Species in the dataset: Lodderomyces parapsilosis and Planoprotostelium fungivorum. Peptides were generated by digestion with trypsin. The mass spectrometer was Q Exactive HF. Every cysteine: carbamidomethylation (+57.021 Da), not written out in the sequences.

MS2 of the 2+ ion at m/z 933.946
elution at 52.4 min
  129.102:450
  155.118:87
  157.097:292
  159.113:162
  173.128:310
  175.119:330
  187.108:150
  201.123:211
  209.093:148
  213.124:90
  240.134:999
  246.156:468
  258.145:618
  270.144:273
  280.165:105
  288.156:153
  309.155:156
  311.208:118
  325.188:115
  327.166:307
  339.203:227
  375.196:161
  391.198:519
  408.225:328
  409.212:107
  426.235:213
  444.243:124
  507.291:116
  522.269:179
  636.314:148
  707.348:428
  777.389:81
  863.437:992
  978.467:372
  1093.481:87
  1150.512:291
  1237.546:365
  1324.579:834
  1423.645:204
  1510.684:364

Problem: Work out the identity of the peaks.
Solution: a2 (129.102), b2 (157.097), int(VS-CO) (159.113), int(VT-CO) (173.128), y1 (175.119), int(VS) (187.108), int(VT) (201.123), b3-H2O (240.134), y2 (246.156), b3 (258.145), int(TVS-H2O) (270.144), int(TVS) (288.156), b4-H2O (339.203), y3 (375.196), b5-H2O (426.235), b5 (444.243), y4 (522.269), y5 (636.314), y6 (707.348), y8 (863.437), y9 (978.467), y10 (1093.481), y11 (1150.512), y12 (1237.546), y13 (1324.579), y14 (1423.645), y15 (1510.684)

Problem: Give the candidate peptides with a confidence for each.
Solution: {"GVTVSVSSGDDGVANFEAR": "99%"}